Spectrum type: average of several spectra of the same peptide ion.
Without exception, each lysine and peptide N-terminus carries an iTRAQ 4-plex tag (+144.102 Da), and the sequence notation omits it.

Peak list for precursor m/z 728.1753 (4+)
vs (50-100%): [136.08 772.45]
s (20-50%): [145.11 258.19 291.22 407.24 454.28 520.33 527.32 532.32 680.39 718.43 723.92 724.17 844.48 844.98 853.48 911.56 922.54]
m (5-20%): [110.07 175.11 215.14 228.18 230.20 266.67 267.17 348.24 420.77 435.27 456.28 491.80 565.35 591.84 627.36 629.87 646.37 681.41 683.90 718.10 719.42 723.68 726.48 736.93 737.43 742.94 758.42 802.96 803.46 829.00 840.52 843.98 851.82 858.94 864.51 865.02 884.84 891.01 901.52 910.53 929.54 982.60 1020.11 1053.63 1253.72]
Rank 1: IVNSAEVKETLALAEAAANKYK
Match probability: 0.99
Formula: C119[13C]12H221N31[15N]4O38
Theoretical neutral mass: 2908.6721 Da
Intensity explained: 66%
Labelled peaks: [(136.08, "Imm-Y"), (145.11, "whole tag"), (215.14, "internal TL"), (230.20, "a1"), (258.19, "b1"), (291.22, "y1"), (420.77, "y4²⁺"), (454.28, "y2"), (456.28, "y5²⁺"), (491.80, "y6²⁺"), (527.32, "y7²⁺"), (565.35, "b8²⁺"), (591.84, "y8²⁺"), (627.36, "y9²⁺"), (629.87, "b9²⁺"), (680.39, "b10²⁺"), (683.90, "y10²⁺"), (718.10, "y16³⁺"), (718.43, "y16³⁺ iso1"), (719.42, "y11²⁺"), (723.68, "prec-H2O⁴⁺"), (723.92, "prec-NH3⁴⁺"), (724.17, "prec-NH3⁴⁺ iso1"), (726.48, "y3"), (736.93, "b11²⁺"), (737.43, "b11²⁺ iso1"), (758.42, "b6"), (772.45, "b12²⁺"), (829.00, "b13²⁺"), (840.52, "y4"), (851.82, "y20³⁺"), (864.51, "b14²⁺"), (865.02, "b14²⁺ iso1"), (884.84, "y21³⁺"), (891.01, "y14²⁺"), (911.56, "y5"), (982.60, "y6"), (1053.63, "y7"), (1253.72, "y9")]

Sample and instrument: The sample under study is from Plasmodium falciparum. Peptides were fragmented with HCD.